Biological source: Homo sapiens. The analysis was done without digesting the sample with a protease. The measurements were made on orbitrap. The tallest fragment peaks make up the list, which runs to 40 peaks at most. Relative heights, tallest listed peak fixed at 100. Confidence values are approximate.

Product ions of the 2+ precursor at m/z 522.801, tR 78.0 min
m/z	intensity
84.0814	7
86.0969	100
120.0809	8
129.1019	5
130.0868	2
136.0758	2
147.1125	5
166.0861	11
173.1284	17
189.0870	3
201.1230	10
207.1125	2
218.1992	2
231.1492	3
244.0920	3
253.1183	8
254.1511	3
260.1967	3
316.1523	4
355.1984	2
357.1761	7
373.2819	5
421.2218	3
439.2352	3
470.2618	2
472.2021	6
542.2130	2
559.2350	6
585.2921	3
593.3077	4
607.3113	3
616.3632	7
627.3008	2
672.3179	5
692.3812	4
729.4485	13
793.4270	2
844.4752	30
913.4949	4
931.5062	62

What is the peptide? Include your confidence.
ISDLNELLK
Assignment confidence: almost certain

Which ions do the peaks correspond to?
147.11 -> y1+ | 260.20 -> y2+ | 373.28 -> y3+ | 616.36 -> y5+ | 729.45 -> y6+ | 844.48 -> y7+ | 931.51 -> y8+ | 201.12 -> b2+ | 316.15 -> b3+ | 672.32 -> b6+ | 129.10 -> y1-H2O+ | 130.09 -> y1-NH3+ | 913.49 -> y8-H2O+ | 173.13 -> a2+ | 244.09 -> int(NE) | 357.18 -> int(LNE) | 470.26 -> int(LNEL) | 472.20 -> int(DLNE) | 84.08 -> K-NH3 immonium | 86.10 -> L/I immonium

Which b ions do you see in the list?
b2, b3 and b6.

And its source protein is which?
Large ribosomal subunit protein bL12m (MRPL12, P52815), residues 79 to 87.

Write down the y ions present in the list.
y1, y2, y3, y5, y6, y7 and y8.